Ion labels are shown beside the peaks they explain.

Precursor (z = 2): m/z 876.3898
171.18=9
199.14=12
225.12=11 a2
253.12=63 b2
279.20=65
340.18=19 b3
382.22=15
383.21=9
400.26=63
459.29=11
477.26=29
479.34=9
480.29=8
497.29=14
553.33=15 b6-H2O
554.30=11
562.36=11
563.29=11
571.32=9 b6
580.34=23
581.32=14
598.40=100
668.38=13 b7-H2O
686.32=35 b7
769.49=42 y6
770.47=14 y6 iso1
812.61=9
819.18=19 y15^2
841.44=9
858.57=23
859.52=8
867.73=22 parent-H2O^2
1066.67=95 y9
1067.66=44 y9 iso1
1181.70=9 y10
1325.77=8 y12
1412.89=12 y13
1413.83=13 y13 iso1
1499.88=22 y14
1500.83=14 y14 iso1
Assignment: DHSSGSDPSLPSSHWR
Chance of being right: 90%
Modified residues: none
Formula: C73H106N24O27
Calculated monoisotopic mass: 1750.7659 Da
Error: -0.5 ppm
Cleavages seen: 7 of 15
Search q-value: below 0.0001
Protein: Alpha-carbonic anhydrase domain-containing protein (TGME49_297070, S8FBC4)
Residues: 299-314
Neutral mass: 1750.765 Da
Order not fixed by the main ion series: G5-S6, P8-L10, P11-R16

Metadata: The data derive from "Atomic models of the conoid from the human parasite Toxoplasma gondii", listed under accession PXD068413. Species: Toxoplasma gondii. The protease used was trypsin. Note that the instrument was Orbitrap Eclipse. MS2 resolution: low (0.5 m/z tolerance).